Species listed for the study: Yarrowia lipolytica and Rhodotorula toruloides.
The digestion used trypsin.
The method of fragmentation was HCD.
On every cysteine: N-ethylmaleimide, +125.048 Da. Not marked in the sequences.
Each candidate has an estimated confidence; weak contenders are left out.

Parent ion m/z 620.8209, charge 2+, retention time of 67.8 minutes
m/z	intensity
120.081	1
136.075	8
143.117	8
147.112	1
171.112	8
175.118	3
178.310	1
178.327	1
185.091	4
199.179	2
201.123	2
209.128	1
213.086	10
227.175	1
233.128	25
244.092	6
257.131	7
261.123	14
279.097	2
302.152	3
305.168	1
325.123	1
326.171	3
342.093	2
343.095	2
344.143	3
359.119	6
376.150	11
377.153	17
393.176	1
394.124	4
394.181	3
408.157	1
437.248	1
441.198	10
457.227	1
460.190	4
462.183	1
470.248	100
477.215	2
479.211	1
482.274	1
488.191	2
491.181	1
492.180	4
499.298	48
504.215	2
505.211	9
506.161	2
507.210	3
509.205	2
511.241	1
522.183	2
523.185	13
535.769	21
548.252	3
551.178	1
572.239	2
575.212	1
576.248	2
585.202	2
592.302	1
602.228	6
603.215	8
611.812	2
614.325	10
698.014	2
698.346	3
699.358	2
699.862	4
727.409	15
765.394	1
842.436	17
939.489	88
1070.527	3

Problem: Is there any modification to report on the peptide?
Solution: No, none to report.

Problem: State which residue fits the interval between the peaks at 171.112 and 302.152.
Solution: The interval measures 131.040 and matches methionine (M), residue mass 131.040.

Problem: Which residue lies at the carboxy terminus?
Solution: R, that is, arginine.

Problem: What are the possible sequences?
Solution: GLMPDLDPNIR 99%

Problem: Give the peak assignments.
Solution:
m/z 470.248: y8^2
m/z 939.489: y8
m/z 499.298: y4
m/z 535.769: y9^2
m/z 842.436: y7
m/z 727.409: y6
m/z 213.086: int PD
m/z 441.198: int PDLD
m/z 614.325: y5
m/z 143.117: a2
m/z 171.112: b2
m/z 185.091: int PD-CO
m/z 1070.527: y9
m/z 326.171: int PDL
m/z 344.143: int DLD
m/z 175.118: y1
m/z 302.152: b3
m/z 611.812: parent-H2O^2
m/z 482.274: y4-NH3

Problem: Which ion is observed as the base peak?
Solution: The ion y8^2 accounts for m/z 470.248: the last 8 residues (PDLDPNIR), charge 2+.